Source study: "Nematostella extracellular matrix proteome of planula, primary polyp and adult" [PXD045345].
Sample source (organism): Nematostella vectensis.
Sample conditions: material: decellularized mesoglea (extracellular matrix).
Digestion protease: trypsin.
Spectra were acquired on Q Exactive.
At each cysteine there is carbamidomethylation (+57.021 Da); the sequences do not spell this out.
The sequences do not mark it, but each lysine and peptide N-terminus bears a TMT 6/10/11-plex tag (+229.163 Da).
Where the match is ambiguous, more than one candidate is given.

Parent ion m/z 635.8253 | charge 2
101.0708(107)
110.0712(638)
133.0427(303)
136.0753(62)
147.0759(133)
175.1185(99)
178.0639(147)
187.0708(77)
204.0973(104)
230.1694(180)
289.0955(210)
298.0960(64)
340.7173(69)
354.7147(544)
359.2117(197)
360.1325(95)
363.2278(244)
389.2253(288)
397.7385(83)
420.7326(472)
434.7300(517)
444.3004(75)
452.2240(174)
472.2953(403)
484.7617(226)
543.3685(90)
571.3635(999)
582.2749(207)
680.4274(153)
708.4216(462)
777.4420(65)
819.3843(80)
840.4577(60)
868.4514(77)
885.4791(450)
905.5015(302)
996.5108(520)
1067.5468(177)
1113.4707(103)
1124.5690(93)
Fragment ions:
m/z 147.0759: y1 +Q
m/z 204.0973: y2 +G
m/z 359.2117: b1 +E
m/z 472.2953: b2 +I
m/z 571.3635: b3 +V
m/z 708.4216: b4 +H
m/z 354.7147: b4++
m/z 868.4514: b5 +C
m/z 434.7300: b5++
m/z 996.5108: b6 +Q
m/z 1067.5468: b7 +A
m/z 1124.5690: b8 +G
m/z 187.0708: y2-NH3
m/z 444.3004: a2
m/z 543.3685: a3
m/z 680.4274: a4
m/z 840.4577: a5
m/z 289.0955: int. CQ
m/z 298.0960: int. HC
m/z 360.1325: int. CQA
m/z 101.0708: immonium Q
m/z 110.0712: immonium H
m/z 133.0427: immonium C(cam)
m/z 230.1694: tag ion
Proposed sequence: EIVHCQAGQ
Confidence: 99%
Other contenders: none
Chemical formula: C50[13C]4H88N15[15N]O17S; Monoisotopic mass: 1269.6339 Da; Mass error: +1.7 ppm; Intensity explained: 67%; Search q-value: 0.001; Peptide ends: one end was not made by the enzyme